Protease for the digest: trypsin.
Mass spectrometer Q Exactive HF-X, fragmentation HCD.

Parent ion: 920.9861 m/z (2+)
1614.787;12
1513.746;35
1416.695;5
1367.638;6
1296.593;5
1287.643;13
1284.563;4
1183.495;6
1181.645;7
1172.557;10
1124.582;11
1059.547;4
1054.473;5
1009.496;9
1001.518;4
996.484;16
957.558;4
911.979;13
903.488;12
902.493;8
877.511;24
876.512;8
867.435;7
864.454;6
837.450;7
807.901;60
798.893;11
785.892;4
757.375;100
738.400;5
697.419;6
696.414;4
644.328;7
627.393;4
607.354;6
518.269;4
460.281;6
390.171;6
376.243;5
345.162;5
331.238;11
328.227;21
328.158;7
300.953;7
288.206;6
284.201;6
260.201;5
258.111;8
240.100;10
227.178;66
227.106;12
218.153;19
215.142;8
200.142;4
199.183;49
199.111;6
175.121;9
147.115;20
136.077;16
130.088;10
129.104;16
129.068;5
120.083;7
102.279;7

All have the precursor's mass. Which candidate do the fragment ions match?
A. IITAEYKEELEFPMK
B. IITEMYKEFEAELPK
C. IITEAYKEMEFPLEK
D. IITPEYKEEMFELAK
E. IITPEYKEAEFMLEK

D. b and y ions with a match: 7 for A, 7 for B, 7 for C, 18 for D and 13 for E.

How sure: 0.99
Marked peaks:
Imm-F: 120.083
y1-H2O: 129.104
y1-NH3: 130.088
Imm-Y: 136.077
y1: 147.115
int. TP: 199.111
a2: 199.183
y2-H2O: 200.142
int. IT: 215.142
y2: 218.153
int. PE: 227.106
b2: 227.178
b3: 328.227
y3: 331.238
int. PEY: 390.171
y4: 460.281
int. PEYK: 518.269
y5: 607.354
y10^2+: 644.328
y6: 738.400
y12^2+: 757.375
y13-H2O^2+: 798.893
y13^2+: 807.901
y7: 867.435
precursor-H2O^2+: 911.979
y8: 996.484
y9: 1124.582
y10: 1287.643
y11: 1416.695
y12: 1513.746
y13: 1614.787